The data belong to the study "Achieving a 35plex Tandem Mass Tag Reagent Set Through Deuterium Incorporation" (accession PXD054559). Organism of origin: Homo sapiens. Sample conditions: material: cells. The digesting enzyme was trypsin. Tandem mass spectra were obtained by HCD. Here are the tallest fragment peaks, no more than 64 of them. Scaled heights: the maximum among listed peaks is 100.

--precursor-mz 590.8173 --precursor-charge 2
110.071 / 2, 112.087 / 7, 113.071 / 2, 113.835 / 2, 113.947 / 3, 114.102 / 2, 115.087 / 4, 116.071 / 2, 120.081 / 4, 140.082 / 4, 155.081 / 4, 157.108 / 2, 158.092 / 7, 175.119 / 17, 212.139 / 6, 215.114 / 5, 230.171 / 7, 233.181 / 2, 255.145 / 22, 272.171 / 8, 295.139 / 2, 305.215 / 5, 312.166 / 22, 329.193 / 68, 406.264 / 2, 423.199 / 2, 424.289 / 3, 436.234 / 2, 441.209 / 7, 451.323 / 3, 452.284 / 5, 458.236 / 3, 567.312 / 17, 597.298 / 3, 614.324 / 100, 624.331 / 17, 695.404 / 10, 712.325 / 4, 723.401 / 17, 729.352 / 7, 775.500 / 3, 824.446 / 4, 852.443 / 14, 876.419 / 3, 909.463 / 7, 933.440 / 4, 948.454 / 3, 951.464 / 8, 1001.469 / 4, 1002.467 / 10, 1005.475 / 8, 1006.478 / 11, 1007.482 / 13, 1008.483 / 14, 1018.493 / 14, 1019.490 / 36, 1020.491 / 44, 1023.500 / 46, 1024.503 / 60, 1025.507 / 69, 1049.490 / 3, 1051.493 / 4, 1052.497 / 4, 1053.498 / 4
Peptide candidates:
  (tmtpro)-FDGVEGPR (confidence 0.99)
Calculated mass: 1179.6209 Da | Precursor error: -0.7 ppm | Matched intensity: 48% | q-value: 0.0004 | Taxon: Homo sapiens | Order taken from the database: none
Peak annotations: immonium R-NH3 at 112.09, immonium F at 120.08, internal GP at 155.08, y1-H2O at 157.11, y1-NH3 at 158.09, y1 at 175.12, y2-NH3 at 255.15, y2 at 272.17, intact tag at 305.22, y3-NH3 at 312.17, y3 at 329.19, a1 at 424.29, y4-NH3 at 441.21, b1 at 452.28, y4 at 458.24, b2 at 567.31, y6-NH3 at 597.30, y6 at 614.32, b3 at 624.33, a4 at 695.40, y7-NH3 at 712.33, b4 at 723.40, y7 at 729.35, a5 at 824.45, b5 at 852.44, b6 at 909.46